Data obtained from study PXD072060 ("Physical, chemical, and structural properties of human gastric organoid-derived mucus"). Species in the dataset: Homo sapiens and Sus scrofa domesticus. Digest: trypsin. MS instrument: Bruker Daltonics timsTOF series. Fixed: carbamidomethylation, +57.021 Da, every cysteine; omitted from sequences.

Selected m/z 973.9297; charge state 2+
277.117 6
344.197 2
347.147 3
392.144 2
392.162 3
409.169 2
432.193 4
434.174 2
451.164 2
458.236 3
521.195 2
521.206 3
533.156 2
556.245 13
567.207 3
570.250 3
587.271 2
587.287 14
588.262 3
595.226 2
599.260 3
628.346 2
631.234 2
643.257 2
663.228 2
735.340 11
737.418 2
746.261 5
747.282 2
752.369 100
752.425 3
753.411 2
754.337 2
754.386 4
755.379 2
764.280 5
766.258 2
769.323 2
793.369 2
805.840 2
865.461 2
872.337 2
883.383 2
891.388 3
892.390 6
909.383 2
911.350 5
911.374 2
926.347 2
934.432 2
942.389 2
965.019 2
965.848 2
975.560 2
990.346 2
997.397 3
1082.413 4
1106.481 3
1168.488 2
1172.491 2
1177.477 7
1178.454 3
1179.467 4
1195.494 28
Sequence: TCGLCGDFNGIPVFNEF
Chance of being right: 90%
PTMs: only the fixed ones
Calculated mass: 1945.8339 Da
Error: +5.6 ppm
Matched intensity: 67%
Bonds covered: 7 of 16
Observed mass: 1945.845 Da
Cleavage: one end was not made by the enzyme
Stretches of unproven order: T1-L4, C5-D7, N9-G10, P12-V13, N15-F17
Annotated peaks: y3 +NEF 409.169; y4 +F 556.245; y6 +PV 752.369; y7 +I 865.461; b4 432.193; b7 +CGD 764.280; b8 +F 911.350; b10 +NG 1082.413; b11 +I 1195.494; y2-18 277.117; y3-17 392.144; y6-17 735.340; b6-18 631.234; b7-18 746.261; b11-18 1177.477; b11-17 1178.454; int(PVF) 344.197; int(GDFN) 434.174; int(PVFNE) 587.287